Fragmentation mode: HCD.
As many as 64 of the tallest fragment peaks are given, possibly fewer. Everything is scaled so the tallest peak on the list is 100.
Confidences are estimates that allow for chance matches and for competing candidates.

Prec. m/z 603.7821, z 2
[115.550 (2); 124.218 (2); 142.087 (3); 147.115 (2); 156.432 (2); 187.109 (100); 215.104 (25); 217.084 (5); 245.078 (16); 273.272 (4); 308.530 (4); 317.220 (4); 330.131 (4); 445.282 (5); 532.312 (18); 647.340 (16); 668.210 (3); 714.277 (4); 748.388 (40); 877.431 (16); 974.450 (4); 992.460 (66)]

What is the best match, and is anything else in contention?
DVDETDSGAGLK
Estimated probability: 0.99
Runners-up: n/a

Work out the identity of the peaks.
147.12 is y1; 187.11 is a2; 215.10 is b2; 217.08 is TD internal; 245.08 is DE internal; 317.22 is y3; 330.13 is b3; 445.28 is y5; 532.31 is y6; 647.34 is y7; 748.39 is y8; 877.43 is y9; 974.45 is y10-H2O; 992.46 is y10

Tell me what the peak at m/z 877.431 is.
m/z 877.431 is identified as y9, representing the last 9 residues (ETDSGAGLK), charge 1+.